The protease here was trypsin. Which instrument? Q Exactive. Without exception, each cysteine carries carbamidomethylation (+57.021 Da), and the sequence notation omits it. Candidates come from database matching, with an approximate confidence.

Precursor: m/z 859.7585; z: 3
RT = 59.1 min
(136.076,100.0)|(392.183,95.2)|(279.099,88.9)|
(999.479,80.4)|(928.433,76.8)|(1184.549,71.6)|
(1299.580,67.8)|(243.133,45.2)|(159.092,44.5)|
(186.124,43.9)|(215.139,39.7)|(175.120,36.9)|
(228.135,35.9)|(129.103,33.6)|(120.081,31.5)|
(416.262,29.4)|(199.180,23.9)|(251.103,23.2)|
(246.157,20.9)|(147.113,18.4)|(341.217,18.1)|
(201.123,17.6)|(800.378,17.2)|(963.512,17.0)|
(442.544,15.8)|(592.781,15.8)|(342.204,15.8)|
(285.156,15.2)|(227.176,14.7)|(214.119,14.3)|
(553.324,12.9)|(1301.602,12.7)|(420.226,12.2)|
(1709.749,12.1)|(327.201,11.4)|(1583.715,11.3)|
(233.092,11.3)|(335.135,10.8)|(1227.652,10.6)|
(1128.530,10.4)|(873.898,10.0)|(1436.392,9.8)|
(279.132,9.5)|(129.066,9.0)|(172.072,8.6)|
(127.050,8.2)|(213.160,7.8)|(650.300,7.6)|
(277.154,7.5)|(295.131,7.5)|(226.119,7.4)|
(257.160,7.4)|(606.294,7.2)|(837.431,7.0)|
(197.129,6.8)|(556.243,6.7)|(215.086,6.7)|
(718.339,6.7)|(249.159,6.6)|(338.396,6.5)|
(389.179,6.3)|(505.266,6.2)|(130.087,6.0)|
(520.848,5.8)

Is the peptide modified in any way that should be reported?
Yes, the peptide has deamidation on N13.

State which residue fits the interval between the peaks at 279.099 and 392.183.
Spacing 113.084 -> leucine or isoleucine (L/I), residue mass 113.084.

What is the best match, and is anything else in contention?
YDIIINVYGGGLN[Deamidated]GQAGACSHGIAR
Estimated confidence: 99%
Next best: none close

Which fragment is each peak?
175.120	y1
246.157	y2
416.262	y4
553.324	y5
800.378	y7
928.433	y9
999.479	y10
1184.549	y12
592.781	y12^2
1299.580	y13
650.300	y13^2
1583.715	y17
873.898	y18^2
279.099	b2
392.183	b3
505.266	b4
251.103	a2
129.066	internal AG
172.072	internal GGG
186.124	internal NV-CO
199.180	internal II-CO
214.119	internal NV
227.176	internal II
228.135	internal IN
285.156	internal GGGL
327.201	internal INV
335.135	internal YGGG
341.217	internal IIN
342.204	internal DII
136.076	immonium Y